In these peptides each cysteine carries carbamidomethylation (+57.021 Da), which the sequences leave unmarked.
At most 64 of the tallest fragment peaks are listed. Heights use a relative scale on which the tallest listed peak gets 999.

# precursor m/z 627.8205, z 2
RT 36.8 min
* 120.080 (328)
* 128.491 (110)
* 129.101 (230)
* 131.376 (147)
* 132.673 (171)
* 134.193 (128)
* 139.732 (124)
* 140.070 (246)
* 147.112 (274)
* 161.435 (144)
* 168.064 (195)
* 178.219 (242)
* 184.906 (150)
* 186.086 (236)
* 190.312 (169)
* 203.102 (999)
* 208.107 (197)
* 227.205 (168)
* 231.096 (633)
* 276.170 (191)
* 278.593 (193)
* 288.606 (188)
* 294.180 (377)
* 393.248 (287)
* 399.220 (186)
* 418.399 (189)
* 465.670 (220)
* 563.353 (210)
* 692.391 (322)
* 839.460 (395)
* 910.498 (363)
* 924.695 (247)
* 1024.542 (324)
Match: TENAFEGIVFK
ID confidence: 0.99
Other candidates: none
Modifications: none | Chemical formula: C58H87N13O18 | Calculated mass: 1253.6292 Da | Precursor mass error: -2.2 ppm | Bonds covered: 8 of 10 | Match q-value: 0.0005 | Protein match: ABC3 transporter permease C-terminal domain-containing protein (Fjoh_0483, A5FMP7) | Protein positions: 75-85
Fragment matches: 120.08 F immonium | 129.10 y1-H2O | 147.11 y1 | 186.09 internal NA | 203.10 a2 | 231.10 b2 | 276.17 y2-H2O | 294.18 y2 | 393.25 y3 | 399.22 internal EGIV | 563.35 y5 | 692.39 y6 | 839.46 y7 | 910.50 y8 | 1024.54 y9

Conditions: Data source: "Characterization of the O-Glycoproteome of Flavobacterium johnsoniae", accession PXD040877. Taxonomy: Flavobacterium johnsoniae UW101. The sample: strain: UW101; material: soluble fraction; extract: SDS-PAGE gel bands, trypsin digest. Cleaved with trypsin. The instrument was Orbitrap Fusion Lumos.